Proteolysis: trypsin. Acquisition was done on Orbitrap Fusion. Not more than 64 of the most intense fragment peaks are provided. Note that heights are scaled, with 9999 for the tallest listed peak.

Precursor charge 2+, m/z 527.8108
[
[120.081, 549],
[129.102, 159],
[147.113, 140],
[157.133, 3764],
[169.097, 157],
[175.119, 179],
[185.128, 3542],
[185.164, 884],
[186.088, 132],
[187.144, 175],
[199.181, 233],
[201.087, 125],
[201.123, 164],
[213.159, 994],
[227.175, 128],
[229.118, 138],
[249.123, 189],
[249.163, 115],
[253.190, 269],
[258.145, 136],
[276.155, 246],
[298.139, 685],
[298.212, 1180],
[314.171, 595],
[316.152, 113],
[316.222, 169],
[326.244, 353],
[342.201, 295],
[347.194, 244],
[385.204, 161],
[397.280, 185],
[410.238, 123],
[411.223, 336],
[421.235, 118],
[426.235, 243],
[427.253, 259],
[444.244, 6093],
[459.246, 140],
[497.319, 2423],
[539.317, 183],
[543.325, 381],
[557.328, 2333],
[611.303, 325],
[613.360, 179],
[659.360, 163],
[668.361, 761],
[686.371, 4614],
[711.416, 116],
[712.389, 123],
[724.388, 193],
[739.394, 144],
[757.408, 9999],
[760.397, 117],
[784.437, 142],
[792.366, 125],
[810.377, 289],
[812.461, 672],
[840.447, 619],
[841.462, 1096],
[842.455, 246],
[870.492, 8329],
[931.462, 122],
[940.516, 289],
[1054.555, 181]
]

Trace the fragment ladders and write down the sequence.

The precursor ion at m/z 527.8108 carries charge 2+, so its neutral mass is 1053.607 Da.

y ladder as read from the C-terminus, with water plus a proton (19.018) as the base:
y1 147.113: +128.095 = K
y2 276.155: +129.042 = E
y3 347.194: +71.039 = A
y4 444.244: +97.050 = P
y5 557.328: +113.084 = L/I
y6 686.371: +129.043 = E
y7 757.408: +71.037 = A
y8 870.492: +113.084 = L/I
Final y -> MH+: 184.12 = a mass that would fit A + L/I

Series: b; read from: N-terminus; start: a proton (1.007):
b2 185.128: +184.121 = a mass that would fit A + L/I
b3 298.212: +113.084 = L/I

Sequence with mass gaps: {184.121}LAELPAEK. Mass does not tell L from I, so L stands for either.

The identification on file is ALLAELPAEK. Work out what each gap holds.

AL weighs 184.121, for the gap of 184.121.
Its calculated mass is 1053.607 Da, and the precursor gives 1053.607.

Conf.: 99%
Identified fragments:
* 757.408 = y7
* 870.492 = y8
* 444.244 = y4
* 686.371 = y6
* 157.133 = a2
* 185.128 = b2
* 557.328 = y5
* 298.212 = b3
* 668.361 = y6-H2O
* 298.139 = internal PAE
* 314.171 = internal LAE
* 411.223 = internal AELP
* 427.253 = internal LLAE
* 276.155 = y2
* 347.194 = y3
* 426.235 = y4-H2O
* 199.181 = internal LL-CO
* 539.317 = y5-H2O
* 129.102 = y1-H2O
* 169.097 = internal PA
* 739.394 = y7-H2O
* 147.113 = y1
* 258.145 = y2-H2O
* 227.175 = internal LL
* 201.087 = internal AE